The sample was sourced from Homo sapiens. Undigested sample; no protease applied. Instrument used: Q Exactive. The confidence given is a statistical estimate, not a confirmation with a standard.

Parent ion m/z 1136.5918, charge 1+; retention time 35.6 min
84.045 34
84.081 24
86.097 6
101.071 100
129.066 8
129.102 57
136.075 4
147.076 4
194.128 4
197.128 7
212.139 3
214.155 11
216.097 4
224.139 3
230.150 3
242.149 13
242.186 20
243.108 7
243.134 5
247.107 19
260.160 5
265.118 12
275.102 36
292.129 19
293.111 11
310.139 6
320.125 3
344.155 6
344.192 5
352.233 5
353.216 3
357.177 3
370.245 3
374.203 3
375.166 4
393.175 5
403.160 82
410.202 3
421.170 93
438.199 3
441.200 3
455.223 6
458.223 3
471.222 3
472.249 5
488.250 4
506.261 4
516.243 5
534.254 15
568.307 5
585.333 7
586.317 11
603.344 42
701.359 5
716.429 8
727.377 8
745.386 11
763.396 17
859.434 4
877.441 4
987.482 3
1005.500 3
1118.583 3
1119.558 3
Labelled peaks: {"y2 +QL": 260.160, "y3 +N": 374.203, "y5 +KT": 603.344, "y6 +I": 716.429, "b2 +EY": 293.111, "b3 +Q": 421.170, "b4 +I": 534.254, "b6 +KT": 763.396, "b7 +N": 877.441, "b8 +Q": 1005.500, "y2-H2O": 242.149, "y4-NH3": 458.223, "y5-H2O": 585.333, "y5-NH3": 586.317, "b4-H2O": 516.243, "b6-H2O": 745.386, "b7-H2O": 859.434, "b8-H2O": 987.482, "a2": 265.118, "a3": 393.175, "a4": 506.261, "precursor-H2O": 1118.583, "precursor-NH3": 1119.558, "internal TNQ": 344.155, "internal KTN": 344.192, "internal QIK": 370.245, "internal KTNQ": 472.249, "Imm-E-H2O": 84.045, "Imm-K-NH3": 84.081, "Imm-L/I": 86.097, "Imm-Q": 101.071, "Imm-Y": 136.075}
Candidate peptides:
#1 EYQIKTNQL, 0.99
Mods: none; Calculated monoisotopic mass: 1135.5873 Da; Precursor mass error: -2.5 ppm; Matched intensity: 57%; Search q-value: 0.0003; Protein: COMM domain-containing protein 3 (COMMD3, Q9UBI1); Residues: 133-141; Protein's organism: Homo sapiens